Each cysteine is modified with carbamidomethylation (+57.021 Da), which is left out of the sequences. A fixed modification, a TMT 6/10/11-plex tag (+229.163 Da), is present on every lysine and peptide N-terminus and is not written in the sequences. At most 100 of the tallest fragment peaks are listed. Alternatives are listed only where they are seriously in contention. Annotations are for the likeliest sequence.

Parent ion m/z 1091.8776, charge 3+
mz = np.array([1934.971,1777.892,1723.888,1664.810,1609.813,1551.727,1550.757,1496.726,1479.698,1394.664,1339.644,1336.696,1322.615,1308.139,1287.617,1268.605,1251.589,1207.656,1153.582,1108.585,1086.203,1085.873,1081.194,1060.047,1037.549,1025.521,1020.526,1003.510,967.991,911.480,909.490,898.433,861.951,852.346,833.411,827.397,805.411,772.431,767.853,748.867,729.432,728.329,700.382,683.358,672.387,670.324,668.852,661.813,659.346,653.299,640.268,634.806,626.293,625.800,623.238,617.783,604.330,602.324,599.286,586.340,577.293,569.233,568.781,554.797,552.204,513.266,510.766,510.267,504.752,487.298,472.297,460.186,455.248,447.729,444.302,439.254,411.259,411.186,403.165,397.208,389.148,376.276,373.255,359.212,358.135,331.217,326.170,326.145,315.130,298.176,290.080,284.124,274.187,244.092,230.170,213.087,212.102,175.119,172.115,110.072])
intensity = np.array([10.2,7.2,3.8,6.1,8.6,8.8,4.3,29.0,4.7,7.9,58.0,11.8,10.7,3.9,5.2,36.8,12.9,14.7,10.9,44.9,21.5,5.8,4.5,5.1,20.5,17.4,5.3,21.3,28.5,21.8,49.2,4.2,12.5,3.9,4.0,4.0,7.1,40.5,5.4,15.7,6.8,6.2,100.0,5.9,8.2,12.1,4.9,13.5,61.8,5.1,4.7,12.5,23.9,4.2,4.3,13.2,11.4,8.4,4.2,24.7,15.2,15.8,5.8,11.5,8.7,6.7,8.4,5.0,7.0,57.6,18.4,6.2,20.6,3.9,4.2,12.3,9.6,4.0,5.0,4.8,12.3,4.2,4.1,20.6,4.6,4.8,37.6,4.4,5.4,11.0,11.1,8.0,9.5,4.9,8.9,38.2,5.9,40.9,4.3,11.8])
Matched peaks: {"175.119": "y1 +R", "274.187": "y2 +V", "373.255": "y3 +V", "487.298": "y4 +N", "602.324": "y5 +D", "659.346": "y6 +G", "772.431": "y7 +L", "909.490": "y8 +H", "455.248": "y8^2", "1037.549": "y9 +Q", "1108.585": "y10 +A", "554.797": "y10^2", "1207.656": "y11 +V", "604.330": "y11^2", "1336.696": "y12 +E", "668.852": "y12^2", "1496.726": "y13 +C", "748.867": "y13^2", "1609.813": "y14 +I", "805.411": "y14^2", "861.951": "y15^2 +L", "1934.971": "y17 +PD", "967.991": "y17^2", "1003.510": "y18^2 +A", "1287.617": "y23^2", "359.212": "b1 +E", "472.297": "b2 +I", "586.340": "b3 +N", "700.382": "b4 +N", "911.480": "b6 +PN", "1025.521": "b7 +N", "1153.582": "b8 +Q", "1268.605": "b9 +D", "1339.644": "b10 +A", "1551.727": "b12 +PD", "1664.810": "b13 +L", "1777.892": "b14 +I", "1251.589": "b20^2", "1308.139": "b21^2 +L", "1020.526": "y9-17", "510.267": "y9-18^2", "510.766": "y9-17^2", "1479.698": "y13-17", "683.358": "b4-17", "1322.615": "b10-17", "331.217": "a1", "444.302": "a2", "672.387": "a4", "1085.873": "precursor-18^3", "1086.203": "precursor-17^3", "212.102": "internal NP", "213.087": "internal PD", "244.092": "internal QD", "284.124": "internal DAP", "290.080": "internal CE", "315.130": "internal QDA", "326.145": "internal NNP", "326.170": "internal PDL", "358.135": "internal NQD", "389.148": "internal CEV", "397.208": "internal APDL", "403.165": "internal ICE", "439.254": "internal PDLI", "460.186": "internal CEVA", "569.233": "internal PNNQD", "599.286": "internal PDLIC", "640.268": "internal PNNQDA", "728.329": "internal PDLICE", "110.072": "imm(H)", "230.170": "cleaved tag"}
Top hit: EINNPNNQDAPDLICEVAQHLGDNVVR (prob. 99%)
Elemental formula: C134[13C]4H222N41[15N]O48S
Error: +1.9 ppm
Matched intensity: 84%
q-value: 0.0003
Source protein: ATP synthase subunit beta (atpD, A0A6P1ZNR4)
Residues: 33-59
Measured neutral mass: 3272.611 Da
Termini: one end was not made by the enzyme

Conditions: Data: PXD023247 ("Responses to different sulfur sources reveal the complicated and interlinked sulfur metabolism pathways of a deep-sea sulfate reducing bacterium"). Origin (species): Oceanidesulfovibrio marinus. Proteins were proteolysed with trypsin. Instrument used: Q Exactive Plus. Fragmentation used: HCD.